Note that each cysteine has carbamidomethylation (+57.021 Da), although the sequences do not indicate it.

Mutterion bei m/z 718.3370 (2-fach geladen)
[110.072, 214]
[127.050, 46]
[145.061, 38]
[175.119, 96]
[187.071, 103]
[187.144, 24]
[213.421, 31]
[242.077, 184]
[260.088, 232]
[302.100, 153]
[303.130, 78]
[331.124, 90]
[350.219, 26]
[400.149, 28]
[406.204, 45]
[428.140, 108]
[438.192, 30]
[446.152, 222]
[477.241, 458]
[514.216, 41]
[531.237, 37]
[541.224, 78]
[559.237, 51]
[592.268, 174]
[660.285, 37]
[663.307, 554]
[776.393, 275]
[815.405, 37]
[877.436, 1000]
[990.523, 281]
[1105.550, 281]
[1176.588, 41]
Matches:
  GSDADITIADAGSSR (confidence 99%)
Elemental formula: C56H94N18O26
Explained intensity: 91%
Bond coverage: 11 of 14
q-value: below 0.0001
Measured neutral mass: 1434.659 Da
Order not shown by the fragments: G1-S2, G12-S14
Fragment annotation: 127.05 b2-H2O, 145.06 b2, 175.12 y1, 187.07 DA internal, 242.08 b3-H2O, 260.09 b3, 302.10 DAD internal, 303.13 a4, 331.12 b4, 406.20 y4, 428.14 b5-H2O, 446.15 b5, 477.24 y5, 541.22 b6-H2O, 559.24 b6, 592.27 y6, 660.29 b7, 663.31 y7, 776.39 y8, 877.44 y9, 990.52 y10, 1105.55 y11, 1176.59 y12

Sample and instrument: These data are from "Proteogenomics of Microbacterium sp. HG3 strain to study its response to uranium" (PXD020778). The sample was obtained from Microbacterium sp. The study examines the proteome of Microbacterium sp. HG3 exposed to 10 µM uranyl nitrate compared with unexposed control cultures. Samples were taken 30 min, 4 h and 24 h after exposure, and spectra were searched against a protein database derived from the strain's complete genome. The sample: strain: HG3. The proteins underwent trypsin digestion. MS instrument: Q Exactive HF.